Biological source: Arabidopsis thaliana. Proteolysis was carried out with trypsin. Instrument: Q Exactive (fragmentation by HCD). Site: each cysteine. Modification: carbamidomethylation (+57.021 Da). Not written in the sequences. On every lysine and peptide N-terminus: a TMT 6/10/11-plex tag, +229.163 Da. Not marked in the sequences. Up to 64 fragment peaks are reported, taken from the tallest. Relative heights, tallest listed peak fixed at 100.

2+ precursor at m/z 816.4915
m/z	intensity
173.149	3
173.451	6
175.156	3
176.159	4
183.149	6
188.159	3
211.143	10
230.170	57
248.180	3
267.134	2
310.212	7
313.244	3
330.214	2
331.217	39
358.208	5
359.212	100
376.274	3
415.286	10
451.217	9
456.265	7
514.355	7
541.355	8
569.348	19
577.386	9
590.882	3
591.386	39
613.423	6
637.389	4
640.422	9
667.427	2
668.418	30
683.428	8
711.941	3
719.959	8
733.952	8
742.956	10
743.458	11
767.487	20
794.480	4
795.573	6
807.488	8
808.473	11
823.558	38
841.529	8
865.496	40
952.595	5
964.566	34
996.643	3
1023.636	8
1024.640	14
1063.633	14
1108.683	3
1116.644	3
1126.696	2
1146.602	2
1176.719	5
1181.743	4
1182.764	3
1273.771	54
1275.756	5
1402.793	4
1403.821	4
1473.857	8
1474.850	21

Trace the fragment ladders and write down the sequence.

Converting the precursor at m/z 816.4915 (2+) to neutral mass gives 1630.968 Da.

y ladder, starting at 19.018 for water plus a proton, read from the C-terminus:
y2 267.134: +248.116 = a mass that would fit F + T
y4 451.217: +184.083 = a mass that would fit P + S
y5 808.473: +357.256 = K(+229.16)
y6 865.496: +57.023 = G
y7 964.566: +99.070 = V
y8 1063.633: +99.067 = V
y9 1176.719: +113.086 = L/I
y10 1273.771: +97.052 = P
Gap between the last y ion and the whole peptide (MH+): 358.20 = E with the terminal +229.16

b ladder, starting at 1.007 for a proton, read from the N-terminus:
b1 359.212: +358.205 = E with the terminal +229.16
b2 456.265: +97.053 = P
b3 569.348: +113.083 = L/I
b4 668.418: +99.070 = V
b5 767.487: +99.069 = V

These singly charged ions give only part of the sequence: EPLVVGK<184.083><248.116>. L = Leu or Ile.

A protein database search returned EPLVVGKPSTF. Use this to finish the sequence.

184.083 Da is PS, whose residues add up to 184.085.
248.116 Da is TF, whose residues add up to 248.116.
The peptide's calculated mass is 1630.970 Da.

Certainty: near certain
Fragment matches:
* 267.13 = y2 +TF
* 451.22 = y4 +PS
* 808.47 = y5 +K
* 865.50 = y6 +G
* 964.57 = y7 +V
* 1063.63 = y8 +V
* 1176.72 = y9 +L
* 1273.77 = y10 +P
* 637.39 = y10²⁺
* 359.21 = b1 +E
* 456.27 = b2 +P
* 569.35 = b3 +L
* 668.42 = b4 +V
* 767.49 = b5 +V
* 591.39 = b7²⁺ +GK
* 683.43 = b9²⁺ +PS
* 733.95 = b10²⁺ +T
* 331.22 = a1
* 541.36 = a3
* 640.42 = a4
* 807.49 = precursor-H2O²⁺
* 183.15 = int(PL-CO)
* 211.14 = int(PL)
* 310.21 = int(PLV)
* 415.29 = int(GK)
* 514.36 = int(VGK)
* 613.42 = int(VVGK)
* 823.56 = int(PLVVGK)
* 230.17 = tag ion